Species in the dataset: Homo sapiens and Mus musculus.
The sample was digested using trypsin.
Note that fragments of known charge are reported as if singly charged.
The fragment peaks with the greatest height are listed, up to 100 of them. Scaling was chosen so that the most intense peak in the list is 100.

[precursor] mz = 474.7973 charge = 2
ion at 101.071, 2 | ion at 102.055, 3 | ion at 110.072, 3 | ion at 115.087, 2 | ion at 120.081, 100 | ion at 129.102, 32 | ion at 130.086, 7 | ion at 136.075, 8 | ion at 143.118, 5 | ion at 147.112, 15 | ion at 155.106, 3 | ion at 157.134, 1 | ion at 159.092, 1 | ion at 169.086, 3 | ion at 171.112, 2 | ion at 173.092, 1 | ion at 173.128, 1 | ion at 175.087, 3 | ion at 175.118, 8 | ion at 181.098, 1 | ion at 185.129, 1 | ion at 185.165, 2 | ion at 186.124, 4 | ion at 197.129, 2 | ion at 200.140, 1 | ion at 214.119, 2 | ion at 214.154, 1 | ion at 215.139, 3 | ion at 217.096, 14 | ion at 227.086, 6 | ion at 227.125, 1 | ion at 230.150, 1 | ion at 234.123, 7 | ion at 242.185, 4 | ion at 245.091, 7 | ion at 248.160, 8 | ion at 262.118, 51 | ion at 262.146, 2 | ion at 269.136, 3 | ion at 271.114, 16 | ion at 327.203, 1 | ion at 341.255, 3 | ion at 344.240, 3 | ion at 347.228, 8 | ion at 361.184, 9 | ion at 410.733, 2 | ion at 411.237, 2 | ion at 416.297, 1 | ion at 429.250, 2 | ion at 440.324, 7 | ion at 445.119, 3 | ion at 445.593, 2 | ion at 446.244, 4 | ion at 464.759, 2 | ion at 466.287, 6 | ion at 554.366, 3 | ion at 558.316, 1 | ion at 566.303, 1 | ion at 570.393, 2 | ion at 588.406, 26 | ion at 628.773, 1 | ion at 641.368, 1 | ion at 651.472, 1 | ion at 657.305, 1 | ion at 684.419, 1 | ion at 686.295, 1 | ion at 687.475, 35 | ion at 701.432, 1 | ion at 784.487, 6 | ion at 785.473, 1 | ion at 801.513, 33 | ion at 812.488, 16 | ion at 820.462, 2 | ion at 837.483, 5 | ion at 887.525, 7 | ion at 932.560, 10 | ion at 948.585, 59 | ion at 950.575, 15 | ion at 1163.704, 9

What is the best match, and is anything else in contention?
FNVLKVTK
ID confidence: firm, 99%

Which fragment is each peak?
imm. F at 120.081 | y1-H2O at 129.102 | y1-NH3 at 130.086 | y1 at 147.112 | NV-CO internal at 186.124 | NV internal at 214.119 | y2-H2O at 230.150 | a2 at 234.123 | LK internal at 242.185 | b2-NH3 at 245.091 | y2 at 248.160 | b2 at 262.118 | NVL internal at 327.203 | VLK internal at 341.255 | y6 2+ at 344.240 | y3 at 347.228 | b3 at 361.184 | VLKV internal at 440.324 | prec-NH3 2+ at 466.287 | y5-H2O at 570.393 | y5 at 588.406 | y6 at 687.475 | b6 at 701.432 | y7 at 801.513 | prec at 948.585